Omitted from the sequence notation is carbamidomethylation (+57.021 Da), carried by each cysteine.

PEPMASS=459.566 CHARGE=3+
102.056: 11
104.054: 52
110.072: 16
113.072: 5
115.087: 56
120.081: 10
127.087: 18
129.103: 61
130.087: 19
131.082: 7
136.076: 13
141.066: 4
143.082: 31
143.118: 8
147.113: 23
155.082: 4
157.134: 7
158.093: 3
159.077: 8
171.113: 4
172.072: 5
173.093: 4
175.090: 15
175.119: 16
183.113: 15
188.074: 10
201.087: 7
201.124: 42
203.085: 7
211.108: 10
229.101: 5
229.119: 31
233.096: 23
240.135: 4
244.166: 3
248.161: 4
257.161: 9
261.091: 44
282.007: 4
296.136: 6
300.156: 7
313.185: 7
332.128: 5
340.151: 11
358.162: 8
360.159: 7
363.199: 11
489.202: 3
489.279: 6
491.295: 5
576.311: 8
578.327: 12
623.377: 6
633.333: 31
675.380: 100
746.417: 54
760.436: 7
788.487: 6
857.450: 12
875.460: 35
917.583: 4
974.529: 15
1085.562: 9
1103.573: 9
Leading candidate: AAMEVEAPSKSTR 99%
Chemical formula: C56H97N17O21S; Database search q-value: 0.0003; Neutral mass: 1375.676 Da; Order taken from the database: S11-T12
Peaks accounted for:
* 102.06 = E immonium
* 104.05 = M immonium
* 115.09 = a2
* 143.08 = b2
* 158.09 = y1-NH3
* 173.09 = int(EA-CO)
* 175.09 = int(AM-CO)
* 175.12 = y1
* 201.09 = int(EA)
* 201.12 = int(EV-CO)
* 203.09 = int(AM)
* 211.11 = int(EV-H2O)
* 229.12 = int(EV)
* 233.10 = int(ME-CO)
* 261.09 = int(ME)
* 300.16 = int(VEA)
* 332.13 = int(AME)
* 340.15 = int(EVE-H2O)
* 358.16 = int(EVE)
* 360.16 = int(MEV)
* 363.20 = y3
* 489.20 = int(MEVE)
* 491.30 = y4
* 578.33 = y5
* 675.38 = y6
* 746.42 = y7
* 857.45 = y8-H2O
* 875.46 = y8
* 974.53 = y9
* 1085.56 = y10-H2O
* 1103.57 = y10

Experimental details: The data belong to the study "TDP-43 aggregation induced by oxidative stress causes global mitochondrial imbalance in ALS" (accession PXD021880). The sample under study is from Mus musculus. Enzyme used for proteolysis: trypsin. MS instrument: Q Exactive HF. The software merged each recognised isotope cluster into one peak at charge 1.